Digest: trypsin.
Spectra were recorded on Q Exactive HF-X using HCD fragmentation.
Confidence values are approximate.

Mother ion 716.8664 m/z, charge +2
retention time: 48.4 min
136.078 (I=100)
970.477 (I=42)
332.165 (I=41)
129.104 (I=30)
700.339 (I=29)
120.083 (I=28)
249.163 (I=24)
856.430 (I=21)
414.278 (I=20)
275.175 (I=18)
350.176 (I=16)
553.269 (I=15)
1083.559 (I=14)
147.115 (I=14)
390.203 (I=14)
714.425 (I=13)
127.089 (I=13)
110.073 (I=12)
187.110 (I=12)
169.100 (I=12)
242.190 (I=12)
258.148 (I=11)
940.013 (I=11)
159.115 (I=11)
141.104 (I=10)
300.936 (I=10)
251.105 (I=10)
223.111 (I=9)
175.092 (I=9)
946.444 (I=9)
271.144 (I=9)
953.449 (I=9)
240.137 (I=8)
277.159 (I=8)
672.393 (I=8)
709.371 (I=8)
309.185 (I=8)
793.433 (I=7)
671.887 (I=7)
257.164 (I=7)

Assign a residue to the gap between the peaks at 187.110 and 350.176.
The gap is 163.066, which matches tyrosine (Y), residue mass 163.063.

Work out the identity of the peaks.
147.115 (y1 +K) | 275.175 (y2 +Q) | 390.203 (y3 +D) | 553.269 (y4 +Y) | 700.339 (y5 +F) | 856.430 (y7 +GV) | 970.477 (y8 +N) | 1083.559 (y9 +I) | 187.110 (b2 +VS) | 350.176 (b3 +Y) | 129.104 (y1-H2O) | 257.164 (y2-H2O) | 258.148 (y2-NH3) | 953.449 (y8-NH3) | 169.100 (b2-H2O) | 332.165 (b3-H2O) | 159.115 (a2) | 223.111 (int(SY-CO)) | 249.163 (int(YI-CO)) | 251.105 (int(SY)) | 271.144 (int(NGV)) | 277.159 (int(YI)) | 120.083 (imm F) | 136.078 (imm Y)

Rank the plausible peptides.
VSYINGVFYDQK
Estimated confidence: 0.99
Lower-ranked matches: none in contention